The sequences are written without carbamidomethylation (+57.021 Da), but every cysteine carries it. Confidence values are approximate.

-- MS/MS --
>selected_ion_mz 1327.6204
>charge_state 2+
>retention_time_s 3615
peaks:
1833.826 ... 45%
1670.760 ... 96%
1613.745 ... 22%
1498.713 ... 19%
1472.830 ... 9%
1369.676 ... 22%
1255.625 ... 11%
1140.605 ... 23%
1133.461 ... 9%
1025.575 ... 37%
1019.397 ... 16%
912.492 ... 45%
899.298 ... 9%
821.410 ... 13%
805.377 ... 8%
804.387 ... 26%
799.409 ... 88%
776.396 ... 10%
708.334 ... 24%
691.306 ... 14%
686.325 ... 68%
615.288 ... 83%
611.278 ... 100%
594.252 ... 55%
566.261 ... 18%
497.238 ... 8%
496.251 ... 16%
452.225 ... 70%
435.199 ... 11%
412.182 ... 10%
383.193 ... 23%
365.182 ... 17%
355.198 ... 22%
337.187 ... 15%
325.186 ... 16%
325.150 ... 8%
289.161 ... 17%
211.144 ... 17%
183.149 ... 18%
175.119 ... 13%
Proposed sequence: [Glu->pyro-Glu]-EASINNPLYGDENDDIILAYYNR (0.65)
Observed mass: 2653.226 Da
Assignments:
y1	175.119
internal PL-28	183.149
internal PL	211.144
y2	289.161
internal NPL	325.186
a4	355.198
b4-18	365.182
b4	383.193
y3-17	435.199
y3	452.225
b5	497.238
b6-17	594.252
b6	611.278
y4	615.288
y5	686.325
b7-17	691.306
b7	708.334
y6	799.409
b8-17	804.387
b8	821.410
y7	912.492
y8	1025.575
y9	1140.605
y10	1255.625
y11	1369.676
y12	1498.713
y13	1613.745
y14	1670.760
y15	1833.826

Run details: The origin of the sample is Prevotella intermedia ATCC 25611 = DSM 20706. Sample details: strain: ATCC 25611. The digestion used trypsin. Spectrometer: Orbitrap Fusion Lumos.